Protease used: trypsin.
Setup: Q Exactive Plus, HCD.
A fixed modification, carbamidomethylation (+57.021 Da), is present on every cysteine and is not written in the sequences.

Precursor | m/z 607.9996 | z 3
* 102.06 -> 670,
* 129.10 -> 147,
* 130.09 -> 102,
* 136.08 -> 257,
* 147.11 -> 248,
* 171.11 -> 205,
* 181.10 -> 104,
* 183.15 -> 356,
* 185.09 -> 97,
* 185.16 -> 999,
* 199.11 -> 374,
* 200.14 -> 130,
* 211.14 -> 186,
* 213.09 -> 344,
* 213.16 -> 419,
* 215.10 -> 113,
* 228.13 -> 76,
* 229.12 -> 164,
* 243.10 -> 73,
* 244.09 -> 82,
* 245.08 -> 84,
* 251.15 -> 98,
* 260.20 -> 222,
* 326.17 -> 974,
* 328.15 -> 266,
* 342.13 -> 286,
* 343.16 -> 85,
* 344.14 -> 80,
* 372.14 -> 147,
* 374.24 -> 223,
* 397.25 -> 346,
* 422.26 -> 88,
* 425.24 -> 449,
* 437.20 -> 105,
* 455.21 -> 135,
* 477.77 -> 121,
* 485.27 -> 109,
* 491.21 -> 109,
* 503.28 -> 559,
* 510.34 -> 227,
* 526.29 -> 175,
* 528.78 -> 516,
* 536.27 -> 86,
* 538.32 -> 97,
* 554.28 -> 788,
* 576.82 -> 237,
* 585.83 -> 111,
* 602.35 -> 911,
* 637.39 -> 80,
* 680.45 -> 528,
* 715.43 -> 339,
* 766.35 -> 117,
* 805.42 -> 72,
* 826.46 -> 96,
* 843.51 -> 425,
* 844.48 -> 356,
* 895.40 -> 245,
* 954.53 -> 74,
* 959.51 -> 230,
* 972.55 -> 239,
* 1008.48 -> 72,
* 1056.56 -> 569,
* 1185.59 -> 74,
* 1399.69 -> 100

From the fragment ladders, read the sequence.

Taking the precursor at m/z 607.9996 with its charge of 3+, we get a neutral mass of 1820.977 Da.

From the C-terminus, the y series, with water plus one proton (19.018) as its origin:
y1 147.11: +128.09 = K
y2 260.20: +113.09 = L/I
y3 374.24: +114.04 = N
y4 503.28: +129.04 = E
y5 602.35: +99.07 = V
y6 715.43: +113.08 = L/I
y7 844.48: +129.05 = E
y8 959.51: +115.03 = D
y9 1056.56: +97.05 = P
y10 1185.59: +129.03 = E
y12 1399.69: +214.10 = a gap consistent with D + V
Last y ion to MH+: 422.29 = a gap that this step does not resolve

Starting from a proton (1.007), the b series reads from the N-terminus:
b2 213.16: +212.15 = a gap consistent with L/I + V
b ion 538.32: +325.16 = a gap that this step does not resolve
b ion 637.39: +99.07 = V

The complement of y 1399.69 lies 210.14 from b 213.16: a gap consistent with L/I + P
The complement of y 1399.69 lies 115.02 from b 538.32: D

What the steps support is <212.15><210.14>DVEPDELVENLK; they leave the rest open. Mass does not tell L from I, so L stands for either.

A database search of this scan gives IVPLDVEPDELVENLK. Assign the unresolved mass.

The gap of 212.15 is IV, calculated 212.152.
The gap of 210.14 is PL, calculated 210.137.
Whole peptide: calculated 1820.977 Da, measured 1820.977.

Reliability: 0.99
Fragment ions:
y1 147.11
y2 260.20
y3 374.24
y4 503.28
y5 602.35
y6 715.43
y7 844.48
y8 959.51
y9 1056.56
y9(2+) 528.78
y10 1185.59
y12 1399.69
y14(2+) 805.42
b2 213.16
b5 538.32
b6 637.39
y1-H2O 129.10
y1-NH3 130.09
y4-H2O 485.27
y7-H2O 826.46
a2 185.16
int. PLD 326.17
int. EPD 342.13
int. DVE 344.14
int. VPLD 425.24
int. PDEL 455.21
int. PLDVE 554.28
imm(E) 102.06